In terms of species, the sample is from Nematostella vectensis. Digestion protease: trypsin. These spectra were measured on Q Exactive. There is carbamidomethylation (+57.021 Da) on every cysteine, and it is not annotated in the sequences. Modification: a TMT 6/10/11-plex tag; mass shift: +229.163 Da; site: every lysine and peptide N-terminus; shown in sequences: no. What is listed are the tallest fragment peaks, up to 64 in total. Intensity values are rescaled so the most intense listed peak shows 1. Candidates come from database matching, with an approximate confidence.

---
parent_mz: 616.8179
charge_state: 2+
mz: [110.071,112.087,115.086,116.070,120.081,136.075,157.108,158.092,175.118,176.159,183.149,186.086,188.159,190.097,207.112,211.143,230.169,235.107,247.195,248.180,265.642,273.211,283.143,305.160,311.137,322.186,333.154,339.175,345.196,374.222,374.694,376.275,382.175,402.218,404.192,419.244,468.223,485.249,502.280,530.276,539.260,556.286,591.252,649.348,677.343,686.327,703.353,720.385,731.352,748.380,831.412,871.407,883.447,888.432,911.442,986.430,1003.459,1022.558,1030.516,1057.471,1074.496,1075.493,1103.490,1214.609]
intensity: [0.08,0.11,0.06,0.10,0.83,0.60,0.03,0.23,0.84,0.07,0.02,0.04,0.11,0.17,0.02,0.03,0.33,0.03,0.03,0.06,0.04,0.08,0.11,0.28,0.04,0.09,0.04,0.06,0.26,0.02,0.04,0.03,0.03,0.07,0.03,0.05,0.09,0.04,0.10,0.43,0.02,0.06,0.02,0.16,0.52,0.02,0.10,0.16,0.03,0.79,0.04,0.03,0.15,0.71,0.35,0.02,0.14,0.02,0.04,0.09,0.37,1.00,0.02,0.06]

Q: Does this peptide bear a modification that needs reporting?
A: Modifications to report: none.

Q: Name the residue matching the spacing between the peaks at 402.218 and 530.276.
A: The spacing of 128.058 matches glutamine (Q), whose residue mass is 128.059.

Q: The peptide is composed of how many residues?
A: A total of 8 residues.

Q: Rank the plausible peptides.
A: DGQFAYFR
Match confidence: 99%

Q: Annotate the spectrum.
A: 112.087 -> imm(R-NH3), 120.081 -> imm(F), 136.075 -> imm(Y), 157.108 -> y1-H2O, 158.092 -> y1-NH3, 175.118 -> y1, 186.086 -> int(GQ), 207.112 -> int(AY-CO), 230.169 -> intact tag, 235.107 -> int(AY), 283.143 -> int(YF-CO), 305.160 -> y2-NH3, 311.137 -> int(YF), 322.186 -> y2, 333.154 -> int(GQF), 345.196 -> b1, 374.222 -> a2, 382.175 -> int(FAY), 402.218 -> b2, 404.192 -> int(GQFA), 468.223 -> y3-NH3, 485.249 -> y3, 502.280 -> a3, 530.276 -> b3, 539.260 -> y4-NH3, 556.286 -> y4, 649.348 -> a4, 677.343 -> b4, 686.327 -> y5-NH3, 703.353 -> y5, 720.385 -> a5, 731.352 -> b5-NH3, 748.380 -> b5, 831.412 -> y6, 871.407 -> y7-NH3, 883.447 -> a6, 888.432 -> y7, 911.442 -> b6

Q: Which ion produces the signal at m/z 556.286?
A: The ion at m/z 556.286 is y4, corresponding to the last 4 residues (AYFR), charge 1+.

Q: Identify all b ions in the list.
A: b1, b2, b3, b4, b5 and b6.

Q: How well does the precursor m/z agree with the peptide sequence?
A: From the calculated m/z, 616.8167, an error of +1.9 ppm follows.